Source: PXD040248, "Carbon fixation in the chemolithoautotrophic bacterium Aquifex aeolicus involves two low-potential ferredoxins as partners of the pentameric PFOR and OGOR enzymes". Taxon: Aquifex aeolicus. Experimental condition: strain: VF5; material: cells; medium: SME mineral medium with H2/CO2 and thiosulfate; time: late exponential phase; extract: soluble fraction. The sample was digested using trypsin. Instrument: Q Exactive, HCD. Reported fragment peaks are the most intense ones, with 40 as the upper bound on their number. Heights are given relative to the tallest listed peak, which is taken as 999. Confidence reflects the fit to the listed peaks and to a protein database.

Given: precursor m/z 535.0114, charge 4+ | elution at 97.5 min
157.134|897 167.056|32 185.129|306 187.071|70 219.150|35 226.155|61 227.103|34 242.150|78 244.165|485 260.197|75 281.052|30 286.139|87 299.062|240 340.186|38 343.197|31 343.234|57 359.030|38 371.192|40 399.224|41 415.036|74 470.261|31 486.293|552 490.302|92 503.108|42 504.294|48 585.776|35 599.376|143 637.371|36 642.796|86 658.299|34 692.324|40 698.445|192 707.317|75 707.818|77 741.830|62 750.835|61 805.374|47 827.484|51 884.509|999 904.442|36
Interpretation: VGDKEEFVHENESFFVPK
ID confidence: secure, 99%
Modified residues: none; Molecular formula: C98H141N23O31; Calculated mass: 2136.0164 Da; Error: +0.1 ppm; Bond coverage: 10 of 17; Protein match: mannose-1-phosphate guanylyltransferase (xanB, O66852); Residues: 402-419; Taxon: Aquifex aeolicus; Precursor neutral mass: 2136.016 Da; Order not shown by the fragments: V1-E6, H9-E10, P17-K18
What each peak is: y(2) = 244.165, y(4) = 490.302, b(11)^2+ = 642.796, b(12)^2+ isotope = 707.818, b(12)^2+ = 707.317, b(13)-H2O^2+ = 741.830, b(13)^2+ = 750.835, y(2)-H2O = 226.155, y(3) = 343.234, b(7) = 805.374, b(8) = 904.442, y(5) = 637.371, b(10)^2+ = 585.776, b(6) = 658.299
Further peaks fit a co-eluting peptide: AIGEVIPELK (2+), giving b(2) = 185.129, b(3) = 242.150, y(2) = 260.197, b(4) = 371.192, b(5) = 470.261, y(4) = 486.293, y(5) = 599.376, y(6) = 698.445, y(7) = 827.484, y(8) = 884.509